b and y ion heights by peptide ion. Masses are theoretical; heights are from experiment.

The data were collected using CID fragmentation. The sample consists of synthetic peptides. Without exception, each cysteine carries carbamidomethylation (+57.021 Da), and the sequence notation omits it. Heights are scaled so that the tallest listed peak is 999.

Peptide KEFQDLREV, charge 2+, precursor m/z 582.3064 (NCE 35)
m=247.129 i=3 (y2), m=258.145 i=38 (b2), m=380.203 i=1 (y6++), m=403.230 i=81 (y3),
m=405.213 i=38 (b3), m=453.738 i=7 (y7++), m=459.246 i=76 (b7++), m=516.314 i=999 (y4),
m=518.259 i=7 (y8++), m=523.767 i=169 (b8++), m=631.341 i=273 (y5), m=648.299 i=587 (b5),
m=759.400 i=139 (y6), m=761.383 i=30 (b6), m=906.468 i=538 (y7), m=917.484 i=17 (b7),
m=1035.510 i=426 (y8), m=1046.526 i=10 (b8)

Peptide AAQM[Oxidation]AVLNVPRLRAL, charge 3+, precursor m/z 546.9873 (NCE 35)
m=203.139 i=17 (y2), m=271.140 i=47 (b3), m=314.716 i=13 (y5++), m=359.240 i=14 (y3),
m=363.243 i=379 (y6++), m=412.777 i=999 (y7++), m=418.175 i=88 (b4), m=469.798 i=603 (y8++),
m=472.324 i=91 (y4), m=489.213 i=129 (b5), m=526.340 i=616 (y9++), m=575.875 i=324 (y10++),
m=584.319 i=13 (b11++), m=588.281 i=89 (b6), m=611.393 i=633 (y11++), m=628.425 i=20 (y5),
m=640.861 i=11 (b12++), m=684.911 i=968 (y12++), m=701.365 i=111 (b7), m=718.911 i=42 (b13++),
m=725.478 i=20 (y6), m=748.940 i=354 (y13++), m=754.430 i=279 (b14++), m=784.459 i=18 (y14++),
m=815.408 i=132 (b8), m=824.547 i=7 (y7), m=914.476 i=70 (b9), m=938.589 i=1 (y8),
m=1011.529 i=2 (b10)

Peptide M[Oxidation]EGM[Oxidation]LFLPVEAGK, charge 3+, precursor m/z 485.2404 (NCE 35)
m=147.113 i=8 (y1), m=204.134 i=6 (y2), m=252.145 i=3 (y5++), m=275.171 i=4 (y3),
m=277.085 i=116 (b2), m=334.107 i=2 (b3), m=357.213 i=4 (y7++), m=404.214 i=5 (y4),
m=430.747 i=13 (y8++), m=481.142 i=3 (b4), m=503.282 i=3 (y5), m=589.318 i=999 (y11++),
m=594.226 i=6 (b5), m=600.335 i=9 (y6), m=653.839 i=16 (y12++), m=713.419 i=1 (y7),
m=741.295 i=2 (b6), m=854.379 i=1 (b7), m=1179.542 i=1 (b10)

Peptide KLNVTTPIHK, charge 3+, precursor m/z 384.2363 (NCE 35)
m=121.597 i=1 (b2++), m=142.589 i=3 (y2++), m=147.113 i=33 (y1), m=199.132 i=10 (y3++),
m=228.152 i=23 (b4++), m=242.186 i=9 (b2), m=247.658 i=469 (y4++), m=278.676 i=98 (b5++),
m=284.172 i=78 (y2), m=298.182 i=152 (y5++), m=329.200 i=1 (b6++), m=348.706 i=58 (y6++),
m=356.229 i=36 (b3), m=377.727 i=130 (b7++), m=397.256 i=35 (y3), m=398.240 i=18 (y7++),
m=434.269 i=1 (b8++), m=455.261 i=261 (y8++), m=455.298 i=261 (b4), m=494.309 i=999 (y4),
m=502.798 i=128 (b9++), m=511.803 i=144 (y9++), m=556.345 i=103 (b5), m=595.356 i=281 (y5),
m=657.393 i=138 (b6), m=696.404 i=36 (y6), m=795.472 i=5 (y7), m=867.530 i=9 (b8)